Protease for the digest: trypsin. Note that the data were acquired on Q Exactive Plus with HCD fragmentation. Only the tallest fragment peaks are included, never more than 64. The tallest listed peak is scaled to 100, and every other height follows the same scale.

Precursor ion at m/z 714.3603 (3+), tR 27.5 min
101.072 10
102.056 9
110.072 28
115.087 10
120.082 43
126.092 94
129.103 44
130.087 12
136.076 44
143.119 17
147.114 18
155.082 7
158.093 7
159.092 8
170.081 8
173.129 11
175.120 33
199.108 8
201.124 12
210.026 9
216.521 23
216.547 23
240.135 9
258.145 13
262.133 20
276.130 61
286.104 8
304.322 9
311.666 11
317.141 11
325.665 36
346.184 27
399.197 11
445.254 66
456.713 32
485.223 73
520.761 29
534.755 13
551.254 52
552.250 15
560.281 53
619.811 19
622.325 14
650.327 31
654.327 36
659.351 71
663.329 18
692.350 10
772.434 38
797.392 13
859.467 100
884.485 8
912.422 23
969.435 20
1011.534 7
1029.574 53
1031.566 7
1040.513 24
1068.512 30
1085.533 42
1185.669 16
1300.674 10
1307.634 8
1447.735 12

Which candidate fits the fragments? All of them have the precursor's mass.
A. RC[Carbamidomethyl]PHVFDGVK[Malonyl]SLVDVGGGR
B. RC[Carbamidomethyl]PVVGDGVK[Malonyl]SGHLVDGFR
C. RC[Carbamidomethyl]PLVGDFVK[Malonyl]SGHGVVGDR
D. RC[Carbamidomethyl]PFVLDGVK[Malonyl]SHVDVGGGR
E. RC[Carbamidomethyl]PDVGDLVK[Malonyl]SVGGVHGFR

A
Matches (b and y ions) = 20 for A, 3 for B, 2 for C, 6 for D and 2 for E.

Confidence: almost certain
Explained peaks:
175.12 y1+ +R
346.18 y4+ +GGG
445.25 y5+ +V
560.28 y6+ +D
659.35 y7+ +V
772.43 y8+ +L
859.47 y9+ +S
317.14 b2+ +RC[Carbamidomethyl]
551.25 b4+ +PH
276.13 b4++
650.33 b5+ +V
325.67 b5++
797.39 b6+ +F
399.20 b6++
912.42 b7+ +D
456.71 b7++
969.44 b8+ +G
485.22 b8++
1068.51 b9+ +V
534.76 b9++
158.09 y1-NH3+
622.33 a5+
1040.51 a9+
173.13 internal SL-CO
201.12 internal SL
110.07 imm(H)
120.08 imm(F)
552.25 b4+ 13C